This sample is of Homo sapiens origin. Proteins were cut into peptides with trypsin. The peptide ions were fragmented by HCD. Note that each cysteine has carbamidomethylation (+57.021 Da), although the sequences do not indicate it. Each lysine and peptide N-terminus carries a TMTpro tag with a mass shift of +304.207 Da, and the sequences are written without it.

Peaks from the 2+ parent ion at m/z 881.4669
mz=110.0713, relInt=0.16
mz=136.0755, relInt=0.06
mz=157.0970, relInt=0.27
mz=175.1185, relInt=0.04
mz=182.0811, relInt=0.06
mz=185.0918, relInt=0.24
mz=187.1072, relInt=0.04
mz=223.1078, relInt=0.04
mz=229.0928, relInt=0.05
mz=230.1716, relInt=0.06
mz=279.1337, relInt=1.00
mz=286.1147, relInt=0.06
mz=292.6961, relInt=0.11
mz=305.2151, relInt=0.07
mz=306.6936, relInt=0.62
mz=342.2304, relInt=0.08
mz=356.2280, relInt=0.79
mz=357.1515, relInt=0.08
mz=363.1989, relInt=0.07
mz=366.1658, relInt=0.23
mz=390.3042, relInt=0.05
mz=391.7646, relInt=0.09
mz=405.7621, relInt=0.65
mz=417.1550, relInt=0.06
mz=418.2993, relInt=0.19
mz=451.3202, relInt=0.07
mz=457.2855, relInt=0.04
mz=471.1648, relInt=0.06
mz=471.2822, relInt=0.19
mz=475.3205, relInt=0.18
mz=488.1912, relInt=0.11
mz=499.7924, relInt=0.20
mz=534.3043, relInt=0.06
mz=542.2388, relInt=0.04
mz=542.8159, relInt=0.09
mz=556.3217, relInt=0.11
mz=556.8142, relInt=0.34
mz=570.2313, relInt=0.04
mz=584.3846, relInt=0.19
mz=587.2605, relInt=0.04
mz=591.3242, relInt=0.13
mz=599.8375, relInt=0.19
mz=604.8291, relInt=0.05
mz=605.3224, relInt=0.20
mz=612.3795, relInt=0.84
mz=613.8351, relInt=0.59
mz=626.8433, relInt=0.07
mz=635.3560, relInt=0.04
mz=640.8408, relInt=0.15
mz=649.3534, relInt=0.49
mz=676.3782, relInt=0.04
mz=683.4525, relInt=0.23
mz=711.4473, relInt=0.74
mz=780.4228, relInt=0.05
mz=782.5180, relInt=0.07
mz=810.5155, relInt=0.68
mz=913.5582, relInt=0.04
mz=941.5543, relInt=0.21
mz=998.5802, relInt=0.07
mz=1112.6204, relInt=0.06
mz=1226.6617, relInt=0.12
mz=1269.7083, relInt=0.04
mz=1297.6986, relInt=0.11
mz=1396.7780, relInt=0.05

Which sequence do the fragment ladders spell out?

The precursor ion at m/z 881.4669 carries charge 2+, so its neutral mass is 1760.919 Da.

y series | from C-terminus | start H2O + H+ (19.018):
y1 182.0811: +163.0633 = Y
y2 279.1337: +97.0526 = P
y3 366.1658: +87.0321 = S
Step from the final y ion to the whole peptide (MH+): 1395.76 = residues not identified by this step

For the b series, read from the N-terminus and start from a proton (1.007):
b1 418.2993: +417.2920 = L/I with the terminal +304.21
b2 475.3205: +57.0212 = G
b3 612.3795: +137.0590 = H
b4 711.4473: +99.0678 = V
b5 810.5155: +99.0682 = V
b6 941.5543: +131.0388 = M
b7 998.5802: +57.0259 = G
b8 1112.6204: +114.0402 = N
b9 1226.6617: +114.0413 = N
b10 1297.6986: +71.0369 = A
b11 1396.7780: +99.0794 = V
What is left from the last b ion to MH+ less water: 347.14 = residues not identified by this step

Spectrum assigned to LGHVVMGNNAVSPY (calc. 1760.920 Da). The ladders do not distinguish L from I.

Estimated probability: 0.99
Peak identities:
- 182.0811: y1
- 279.1337: y2
- 366.1658: y3
- 418.2993: b1
- 475.3205: b2
- 612.3795: b3
- 711.4473: b4
- 810.5155: b5
- 941.5543: b6
- 998.5802: b7
- 499.7924: b7^2
- 1112.6204: b8
- 556.8142: b8^2
- 1226.6617: b9
- 613.8351: b9^2
- 1297.6986: b10
- 649.3534: b10^2
- 1396.7780: b11
- 604.8291: b9-H2O^2
- 605.3224: b9-NH3^2
- 640.8408: b10-NH3^2
- 390.3042: a1
- 584.3846: a3
- 683.4525: a4
- 782.5180: a5
- 913.5582: a6
- 1269.7083: a10
- 157.0970: SP-CO internal
- 185.0918: SP internal
- 187.1072: VS internal
- 229.0928: NN internal
- 286.1147: GNN internal
- 357.1515: GNNA internal
- 417.1550: MGNN internal
- 110.0713: Imm-H
- 136.0755: Imm-Y
- 305.2151: whole tag